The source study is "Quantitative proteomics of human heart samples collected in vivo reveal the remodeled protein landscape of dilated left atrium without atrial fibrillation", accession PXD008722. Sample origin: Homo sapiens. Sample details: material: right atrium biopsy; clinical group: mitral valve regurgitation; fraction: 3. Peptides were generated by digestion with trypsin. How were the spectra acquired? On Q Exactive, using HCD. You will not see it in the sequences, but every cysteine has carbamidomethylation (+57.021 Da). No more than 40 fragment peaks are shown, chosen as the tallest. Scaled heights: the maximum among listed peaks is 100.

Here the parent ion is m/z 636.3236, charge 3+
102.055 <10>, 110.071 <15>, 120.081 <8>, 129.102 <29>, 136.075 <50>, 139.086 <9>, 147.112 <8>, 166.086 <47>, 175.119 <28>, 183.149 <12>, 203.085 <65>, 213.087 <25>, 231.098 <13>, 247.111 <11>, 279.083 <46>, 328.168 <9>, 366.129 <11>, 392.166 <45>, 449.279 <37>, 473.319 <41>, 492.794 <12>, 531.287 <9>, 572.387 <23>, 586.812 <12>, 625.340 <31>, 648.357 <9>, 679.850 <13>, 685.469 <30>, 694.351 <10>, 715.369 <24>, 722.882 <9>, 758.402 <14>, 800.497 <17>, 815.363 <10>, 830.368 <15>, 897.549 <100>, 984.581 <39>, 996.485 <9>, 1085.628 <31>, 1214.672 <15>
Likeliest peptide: M[+15.9949]MLATEETSPDLVGIKR (65%) / MM[+15.9949]LATEETSPDLVGIKR (30%)
Species: Homo sapiens
Measured neutral mass: 1905.949 Da
Assignments under the best match: 175.119 (y1); 473.319 (y4); 572.387 (y5); 685.469 (y6); 800.497 (y7); 897.549 (y8); 449.279 (y8^2); 984.581 (y9); 492.794 (y9^2); 1085.628 (y10); 1214.672 (y11); 722.882 (y13^2); 758.402 (y14^2); 279.083 (b2); 392.166 (b3); 328.168 (b3-CH4SO); 213.087 (int PD); 231.098 (int TE); 102.055 (E immonium)